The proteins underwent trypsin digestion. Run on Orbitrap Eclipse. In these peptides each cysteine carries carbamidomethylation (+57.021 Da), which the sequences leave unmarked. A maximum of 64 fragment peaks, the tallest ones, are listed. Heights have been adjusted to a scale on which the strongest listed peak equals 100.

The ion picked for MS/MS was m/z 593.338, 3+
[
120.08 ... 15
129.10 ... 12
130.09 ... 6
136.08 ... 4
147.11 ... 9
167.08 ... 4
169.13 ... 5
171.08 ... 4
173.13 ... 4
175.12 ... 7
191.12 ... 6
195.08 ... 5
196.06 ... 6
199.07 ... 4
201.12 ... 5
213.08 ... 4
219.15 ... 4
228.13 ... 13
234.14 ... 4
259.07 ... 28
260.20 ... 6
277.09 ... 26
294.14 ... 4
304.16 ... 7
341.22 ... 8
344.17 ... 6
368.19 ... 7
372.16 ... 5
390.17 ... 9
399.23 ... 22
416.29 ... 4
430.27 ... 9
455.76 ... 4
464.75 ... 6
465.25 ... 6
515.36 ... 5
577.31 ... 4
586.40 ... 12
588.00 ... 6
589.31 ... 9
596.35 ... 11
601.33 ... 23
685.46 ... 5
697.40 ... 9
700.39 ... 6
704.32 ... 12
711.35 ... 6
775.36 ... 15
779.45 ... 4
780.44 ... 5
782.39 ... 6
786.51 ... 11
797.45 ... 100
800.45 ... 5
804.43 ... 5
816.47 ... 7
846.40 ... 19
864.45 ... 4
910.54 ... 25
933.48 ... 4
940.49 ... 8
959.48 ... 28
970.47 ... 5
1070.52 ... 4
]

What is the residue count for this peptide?
16 amino acid residues.

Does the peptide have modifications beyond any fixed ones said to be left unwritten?
Yes, record oxidation on M6.

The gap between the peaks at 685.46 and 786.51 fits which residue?
The interval measures 101.05 and matches threonine (T), residue mass 101.05.

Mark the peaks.
120.08  imm. F
129.10  y1-H2O+
586.40  y6+
786.51  y8+
147.11  y1+
589.31  b5+
260.20  y2+
130.09  y1-NH3+
191.12  a2+
515.36  y5+
685.46  y7+
416.29  y4+

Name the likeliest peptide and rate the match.
FAVRDM[+15.9949]KQTVAVGVIK
Chance of being right: 99%